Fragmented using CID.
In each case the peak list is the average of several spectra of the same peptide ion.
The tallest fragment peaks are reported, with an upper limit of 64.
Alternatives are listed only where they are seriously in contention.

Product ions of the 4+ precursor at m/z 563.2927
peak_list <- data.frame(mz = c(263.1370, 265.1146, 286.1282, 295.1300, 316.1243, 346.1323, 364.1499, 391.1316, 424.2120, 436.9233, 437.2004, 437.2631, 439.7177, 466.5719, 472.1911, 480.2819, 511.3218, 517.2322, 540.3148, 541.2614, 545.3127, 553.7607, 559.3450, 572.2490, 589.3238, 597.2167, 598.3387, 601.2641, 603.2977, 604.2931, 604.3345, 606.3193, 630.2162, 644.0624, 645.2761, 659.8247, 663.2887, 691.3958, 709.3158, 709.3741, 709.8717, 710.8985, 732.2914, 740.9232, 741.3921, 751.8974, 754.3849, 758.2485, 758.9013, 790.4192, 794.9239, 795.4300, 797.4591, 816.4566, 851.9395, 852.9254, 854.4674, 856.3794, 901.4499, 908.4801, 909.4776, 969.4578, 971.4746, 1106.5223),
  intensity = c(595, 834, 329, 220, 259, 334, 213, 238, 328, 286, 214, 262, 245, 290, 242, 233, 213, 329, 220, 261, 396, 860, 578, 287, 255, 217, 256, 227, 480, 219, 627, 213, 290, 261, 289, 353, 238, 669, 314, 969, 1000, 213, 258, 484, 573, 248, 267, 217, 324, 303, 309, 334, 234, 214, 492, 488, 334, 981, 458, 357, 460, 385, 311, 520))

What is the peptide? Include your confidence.
EYAALDAVVLVHIFHEHMR [near certain, 99%]

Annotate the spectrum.
mz,ion
265.1146,a2
286.1282,y6(3+)
346.1323,b3-H2O
364.1499,b3
553.7607,y8(2+)
572.2490,y4
603.2977,y9(2+)
645.2761,b6-H2O
659.8247,y10(2+)
663.2887,b6
709.3158,y5
709.3741,y11(2+)
709.8717,y11(2+) isotope
758.9013,y12(2+)
851.9395,y14(2+)
856.3794,y6
908.4801,y15(2+)
969.4578,y7
1106.5223,y8

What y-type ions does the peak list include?
y4, y5, y6, y7, y8, y9, y10, y11, y12, y14 and y15.

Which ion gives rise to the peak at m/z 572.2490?
At m/z 572.2490: y4, corresponding to the last 4 residues (EHMR), charge 1+.

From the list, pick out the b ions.
b3 and b6.